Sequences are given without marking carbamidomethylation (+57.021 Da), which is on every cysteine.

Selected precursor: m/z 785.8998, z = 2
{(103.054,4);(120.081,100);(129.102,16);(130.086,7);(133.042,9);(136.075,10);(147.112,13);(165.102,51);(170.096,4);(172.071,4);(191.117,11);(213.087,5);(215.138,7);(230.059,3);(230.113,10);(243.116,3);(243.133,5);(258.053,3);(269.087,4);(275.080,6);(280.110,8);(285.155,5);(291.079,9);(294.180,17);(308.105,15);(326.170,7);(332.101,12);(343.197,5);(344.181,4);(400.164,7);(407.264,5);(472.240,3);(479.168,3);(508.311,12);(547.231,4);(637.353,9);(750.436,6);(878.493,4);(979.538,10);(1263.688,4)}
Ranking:
1. FCNGLTQIETLFK	99%
PTMs: only the fixed ones
Elemental formula: C71H111N17O21S
Calculated mass: 1569.7861 Da
Precursor error: -0.7 ppm
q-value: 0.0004
Taxon: Equus caballus
Observed mass: 1569.785 Da
Fragment matches: {"F immonium": 120.081, "y1-H2O": 129.102, "y1-NH3": 130.086, "C(cam) immonium": 133.042, "y1": 147.112, "internal NG": 172.071, "internal LT": 215.138, "internal TQ": 230.113, "internal IE": 243.133, "internal CN": 275.080, "a2": 280.110, "internal NGL": 285.155, "y2": 294.180, "b2": 308.105, "internal IET-H2O": 326.170, "internal CNG": 332.101, "internal LTQ": 343.197, "internal IET": 344.181, "y3": 407.264, "internal TQIE": 472.240, "b4": 479.168, "y4": 508.311, "y5": 637.353, "y6": 750.436, "y7": 878.493, "y8": 979.538, "y11": 1263.688}

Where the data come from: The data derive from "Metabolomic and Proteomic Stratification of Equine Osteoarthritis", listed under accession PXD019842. Species of origin: Equus caballus. The sample: material: synovial fluid; extract: ProteoMiner depleted. The peptides come from proteins digested with trypsin. Measurements were performed with Q Exactive as the instrument.